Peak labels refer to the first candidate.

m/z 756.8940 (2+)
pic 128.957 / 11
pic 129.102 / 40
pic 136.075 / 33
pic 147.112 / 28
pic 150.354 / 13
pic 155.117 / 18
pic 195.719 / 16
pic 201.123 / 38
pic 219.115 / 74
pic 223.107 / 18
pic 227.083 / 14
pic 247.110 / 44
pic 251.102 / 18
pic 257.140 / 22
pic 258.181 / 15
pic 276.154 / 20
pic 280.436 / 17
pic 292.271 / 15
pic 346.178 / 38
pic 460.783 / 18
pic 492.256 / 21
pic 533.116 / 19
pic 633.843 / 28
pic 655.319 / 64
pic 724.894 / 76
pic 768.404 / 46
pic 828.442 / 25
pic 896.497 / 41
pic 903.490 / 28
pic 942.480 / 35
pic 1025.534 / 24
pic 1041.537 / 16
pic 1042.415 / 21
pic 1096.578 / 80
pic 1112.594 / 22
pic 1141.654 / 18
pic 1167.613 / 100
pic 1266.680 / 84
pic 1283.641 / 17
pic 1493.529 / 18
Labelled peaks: 136.075 imm(Y) | 219.115 a2 | 247.110 b2 | 346.178 b3 | 492.256 y4 | 633.843 y11^2 | 655.319 y5 | 724.894 p-64^2 | 768.404 y6 | 896.497 y7 | 1025.534 y8 | 1096.578 y9 | 1167.613 y10 | 1266.680 y11
Candidates, best first:
1) M[+15.9949]VVAAEKLYGPYR (99%)
Theoretical neutral mass: 1511.7806 Da
Mass error: -4.7 ppm
Matched intensity: 58%
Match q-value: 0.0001
Protein: Aminopeptidase N (Fjoh_1551, A5FJN6)
Position in protein: 255-267
Organism: Flavobacterium johnsoniae
Precursor neutral mass: 1511.773 Da

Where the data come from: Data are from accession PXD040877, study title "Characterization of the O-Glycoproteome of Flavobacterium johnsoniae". The sample under study is from Flavobacterium johnsoniae UW101. The sample: strain: UW101; extract: SDS-PAGE gel bands, trypsin digest. Proteolysis: trypsin. Spectrometer: Orbitrap Fusion Lumos.